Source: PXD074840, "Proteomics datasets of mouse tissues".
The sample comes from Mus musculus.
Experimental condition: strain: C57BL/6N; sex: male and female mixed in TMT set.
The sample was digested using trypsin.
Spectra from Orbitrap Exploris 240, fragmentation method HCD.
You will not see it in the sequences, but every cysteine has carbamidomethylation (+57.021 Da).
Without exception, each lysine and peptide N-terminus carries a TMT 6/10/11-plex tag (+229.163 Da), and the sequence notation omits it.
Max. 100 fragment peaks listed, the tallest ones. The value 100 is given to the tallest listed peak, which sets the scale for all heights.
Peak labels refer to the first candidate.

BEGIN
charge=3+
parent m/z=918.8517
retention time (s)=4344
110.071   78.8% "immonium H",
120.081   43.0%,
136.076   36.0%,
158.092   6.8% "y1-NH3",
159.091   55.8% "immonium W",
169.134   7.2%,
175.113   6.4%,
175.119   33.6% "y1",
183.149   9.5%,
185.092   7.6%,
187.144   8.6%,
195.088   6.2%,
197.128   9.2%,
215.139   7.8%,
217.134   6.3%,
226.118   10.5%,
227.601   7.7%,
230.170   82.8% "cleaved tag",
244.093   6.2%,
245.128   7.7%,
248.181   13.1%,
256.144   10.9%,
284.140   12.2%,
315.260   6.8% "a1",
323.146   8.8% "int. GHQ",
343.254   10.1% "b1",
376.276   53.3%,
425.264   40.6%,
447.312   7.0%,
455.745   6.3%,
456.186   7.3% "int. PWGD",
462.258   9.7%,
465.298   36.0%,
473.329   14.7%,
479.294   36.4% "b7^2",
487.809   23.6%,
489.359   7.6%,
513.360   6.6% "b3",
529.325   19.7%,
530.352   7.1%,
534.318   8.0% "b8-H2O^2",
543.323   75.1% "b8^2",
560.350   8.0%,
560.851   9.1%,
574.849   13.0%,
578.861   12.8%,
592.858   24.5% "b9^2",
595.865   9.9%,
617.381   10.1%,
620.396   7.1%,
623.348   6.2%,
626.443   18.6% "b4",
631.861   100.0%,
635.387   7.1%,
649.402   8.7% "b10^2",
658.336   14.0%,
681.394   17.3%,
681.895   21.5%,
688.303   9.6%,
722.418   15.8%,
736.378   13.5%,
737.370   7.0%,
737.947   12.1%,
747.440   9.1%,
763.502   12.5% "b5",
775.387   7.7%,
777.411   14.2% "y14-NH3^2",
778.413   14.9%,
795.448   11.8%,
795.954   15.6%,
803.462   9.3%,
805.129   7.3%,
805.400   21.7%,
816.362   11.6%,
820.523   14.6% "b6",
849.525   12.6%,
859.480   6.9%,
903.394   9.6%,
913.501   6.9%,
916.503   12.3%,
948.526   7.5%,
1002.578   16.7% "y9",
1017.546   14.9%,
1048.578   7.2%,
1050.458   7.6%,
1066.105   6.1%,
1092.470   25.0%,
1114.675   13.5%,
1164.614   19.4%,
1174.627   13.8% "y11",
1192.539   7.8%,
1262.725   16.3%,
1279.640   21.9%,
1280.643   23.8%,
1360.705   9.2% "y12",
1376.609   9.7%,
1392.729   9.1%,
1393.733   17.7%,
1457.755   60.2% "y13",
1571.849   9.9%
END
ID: IGLIHGHQVIPWGDMASLALLQR
Estimated confidence: 0.99
PTMs: only the fixed ones; Formula: C123[13C]4H205N34[15N]O31S; Theoretical neutral mass: 2753.5366 Da; Bond coverage: 13 of 22; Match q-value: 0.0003; Source protein: Vacuolar protein sorting-associated protein 29 (Vps29, Q9QZ88)